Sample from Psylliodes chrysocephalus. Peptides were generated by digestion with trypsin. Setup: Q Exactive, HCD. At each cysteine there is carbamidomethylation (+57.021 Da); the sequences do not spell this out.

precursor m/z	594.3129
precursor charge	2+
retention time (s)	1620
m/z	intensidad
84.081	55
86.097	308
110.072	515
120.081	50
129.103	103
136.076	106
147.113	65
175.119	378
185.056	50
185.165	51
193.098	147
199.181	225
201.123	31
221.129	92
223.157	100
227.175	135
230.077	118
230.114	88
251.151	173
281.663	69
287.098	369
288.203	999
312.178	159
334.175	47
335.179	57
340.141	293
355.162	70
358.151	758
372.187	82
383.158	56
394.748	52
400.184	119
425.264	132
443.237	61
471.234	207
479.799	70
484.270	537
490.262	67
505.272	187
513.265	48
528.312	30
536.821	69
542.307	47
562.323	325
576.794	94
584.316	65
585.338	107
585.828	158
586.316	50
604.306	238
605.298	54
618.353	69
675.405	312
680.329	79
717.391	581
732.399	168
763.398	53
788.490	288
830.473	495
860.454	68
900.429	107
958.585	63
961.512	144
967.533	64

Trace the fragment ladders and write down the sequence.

The precursor appears at m/z 594.3129 with charge 2+; its neutral mass is 1186.611 Da.

The y series goes from the C-terminus, and its starting value is water plus a proton (19.018):
y1 175.119: +156.101 = R
y2 288.203: +113.084 = L/I
y4 490.262: +202.059 = a gap consistent with A + M, or D + S
y5 604.306: +114.044 = N
y6 717.391: +113.085 = L/I
y7 830.473: +113.082 = L/I
y8 967.533: +137.060 = H
Last y ion to whole peptide (MH+): 220.09 = a gap consistent with G + Y

b ladder as read from the N-terminus, with a proton (1.007) as the base:
b? 358.151: +357.144 = unidentified residues
b? 471.234: +113.083 = L/I
b? 584.316: +113.082 = L/I
b? 900.429: +316.113 = a gap consistent with C(+57.02) + R
Going from the last b ion to the whole peptide (MH+ minus water): 269.18 = a gap consistent with L/I + R

So far the sequence reads [gap 220.09]HLLN[gap 202.059]LR, with masses in place of the unread parts. Read L as L or I.

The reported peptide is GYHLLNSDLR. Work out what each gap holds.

220.09 = GY (calculated 220.085)
202.059 = SD (calculated 202.059)
The peptide's calculated mass is 1186.609 Da.

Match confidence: 99%
Annotation:
288.203,y2
358.151,b3
717.391,y6
484.270,y8 2+
110.072,Imm-H
830.473,y7
175.119,y1
86.097,Imm-L/I
340.141,b3-H2O
604.306,y5
471.234,b4
251.151,internal-HL
193.098,a2
900.429,b8
136.076,Imm-Y
223.157,internal-HL-CO
490.262,y4
584.316,b5
967.533,y8
443.237,a4
Probably mixed in: LLTQNISAATR [z=2] - b2 227.175, y5 505.272, y6 618.353, y7 732.399, y8 860.454, y9 961.512